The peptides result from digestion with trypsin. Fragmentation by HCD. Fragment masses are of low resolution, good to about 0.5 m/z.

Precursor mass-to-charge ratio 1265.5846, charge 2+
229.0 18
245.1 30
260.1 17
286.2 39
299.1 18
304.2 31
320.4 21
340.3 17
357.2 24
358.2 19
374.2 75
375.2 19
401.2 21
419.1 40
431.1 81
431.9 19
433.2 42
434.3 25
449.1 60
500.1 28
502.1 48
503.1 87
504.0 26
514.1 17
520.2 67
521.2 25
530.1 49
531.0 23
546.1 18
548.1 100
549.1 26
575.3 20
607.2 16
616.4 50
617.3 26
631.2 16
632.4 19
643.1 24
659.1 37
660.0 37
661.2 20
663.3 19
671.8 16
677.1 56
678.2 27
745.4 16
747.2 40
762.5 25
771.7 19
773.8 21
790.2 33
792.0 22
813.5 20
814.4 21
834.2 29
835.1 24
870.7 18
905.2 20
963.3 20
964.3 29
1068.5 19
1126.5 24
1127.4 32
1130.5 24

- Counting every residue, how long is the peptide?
  It contains 22 residues.

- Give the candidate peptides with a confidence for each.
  {"EDFGVEIDPSSIDYESMLENIK": "almost certain, 99%"}

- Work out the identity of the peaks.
  245.1 b2, 260.1 y2, 374.2 y3, 375.2 y3 M+1, 431.1 b4-H2O, 431.9 b4-H2O M+1, 449.1 b4, 503.1 y4, 504.0 y4 M+1, 530.1 b5-H2O, 531.0 b5-H2O M+1, 548.1 b5, 549.1 b5 M+1, 616.4 y5, 617.3 y5 M+1, 659.1 b6-H2O, 677.1 b6, 678.2 b6 M+1, 747.2 y6, 790.2 b7, 813.5 y14 2+, 834.2 y7, 905.2 b8, 963.3 y8, 1126.5 y9

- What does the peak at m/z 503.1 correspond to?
  Identity of m/z 503.1: y4 - the last 4 residues (ENIK), charge 1+.

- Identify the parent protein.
  Uncharacterized protein (zpdP, S5DQA5), residues 22 to 43.

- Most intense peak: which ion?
  You are looking at b5 at m/z 548.1, which corresponds to the first 5 residues (EDFGV), charge 1+.

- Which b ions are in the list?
  b2, b4, b5, b6, b7 and b8.